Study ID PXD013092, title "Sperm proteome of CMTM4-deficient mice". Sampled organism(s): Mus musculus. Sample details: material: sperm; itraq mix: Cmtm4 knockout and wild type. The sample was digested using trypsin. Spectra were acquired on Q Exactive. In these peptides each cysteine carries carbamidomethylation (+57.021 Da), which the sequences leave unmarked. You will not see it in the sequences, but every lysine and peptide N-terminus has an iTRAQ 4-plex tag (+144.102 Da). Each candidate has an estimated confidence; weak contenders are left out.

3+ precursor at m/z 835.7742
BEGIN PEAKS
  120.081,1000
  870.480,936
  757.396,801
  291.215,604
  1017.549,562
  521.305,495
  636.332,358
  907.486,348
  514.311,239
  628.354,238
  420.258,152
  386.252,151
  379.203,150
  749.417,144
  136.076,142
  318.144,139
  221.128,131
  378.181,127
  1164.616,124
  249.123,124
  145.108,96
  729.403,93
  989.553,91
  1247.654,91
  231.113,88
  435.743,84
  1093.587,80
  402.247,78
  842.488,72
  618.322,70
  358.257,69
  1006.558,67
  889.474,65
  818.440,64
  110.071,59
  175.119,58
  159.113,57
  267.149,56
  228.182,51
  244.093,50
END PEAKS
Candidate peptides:
1. AGLQNELFFTFSVASIDTEK | firm
Modified residues: only the fixed ones | Elemental formula: C109[13C]6H177N25[15N]2O35 | Calculated monoisotopic mass: 2504.3042 Da | Bond coverage: 15 of 19 | Order not fixed by the main ion series: A1-L3, T10-F11, A14-S15
Ion assignments: 120.081 (immonium F), 145.108 (intact tag), 221.128 (int(FT-CO)), 231.113 (int(FT-H2O)), 244.093 (int(NE)), 249.123 (int(FT)), 291.215 (y1), 358.257 (a3), 386.252 (b3), 402.247 (y2-H2O), 420.258 (y2), 514.311 (b4), 521.305 (y3), 618.322 (y4-H2O), 628.354 (b5), 636.332 (y4), 729.403 (a6), 749.417 (y5), 757.396 (b6), 818.440 (y6-H2O), 842.488 (a7), 870.480 (b7), 889.474 (y7-H2O), 907.486 (y7), 989.553 (a8), 1006.558 (y8), 1017.549 (b8), 1093.587 (y9), 1164.616 (b9), 1247.654 (b10-H2O)